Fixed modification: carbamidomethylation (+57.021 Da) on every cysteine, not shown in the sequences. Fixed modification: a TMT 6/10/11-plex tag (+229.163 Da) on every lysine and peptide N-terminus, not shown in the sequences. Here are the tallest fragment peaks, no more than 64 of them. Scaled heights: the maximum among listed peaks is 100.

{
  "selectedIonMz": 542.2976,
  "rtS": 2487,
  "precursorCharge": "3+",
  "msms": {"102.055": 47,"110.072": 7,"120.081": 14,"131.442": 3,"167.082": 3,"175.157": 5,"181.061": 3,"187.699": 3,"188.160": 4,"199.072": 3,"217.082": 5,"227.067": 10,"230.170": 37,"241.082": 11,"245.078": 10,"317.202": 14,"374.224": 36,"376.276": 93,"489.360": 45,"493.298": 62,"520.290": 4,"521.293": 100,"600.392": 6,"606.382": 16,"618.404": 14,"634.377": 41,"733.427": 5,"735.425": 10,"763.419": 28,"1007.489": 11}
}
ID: SGFIEEDELK, 99%
Mods: only the fixed ones; Molecular formula: C67[13C]8H119N13[15N]2O24; Share of listed intensity explained: 93%; Bond coverage: 9 of 9; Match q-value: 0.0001
Peak labels: 376.276 (y1), 489.360 (y2), 618.404 (y3), 733.427 (y4), 317.202 (b1), 374.224 (b2), 521.293 (b3), 634.377 (b4), 763.419 (b5), 1007.489 (b7), 600.392 (y3-H2O), 493.298 (a3), 606.382 (a4), 735.425 (a5), 217.082 (int(ED-CO)), 227.067 (int(ED-H2O)), 245.078 (int(ED)), 102.055 (immonium E), 120.081 (immonium F), 230.170 (tag ion)

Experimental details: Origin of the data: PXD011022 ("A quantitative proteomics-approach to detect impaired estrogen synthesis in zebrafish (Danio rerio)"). Species sampled: Danio rerio. Experimental condition: material: liver; time: 21 days exposure. Proteins were digested with trypsin. Run on Q Exactive.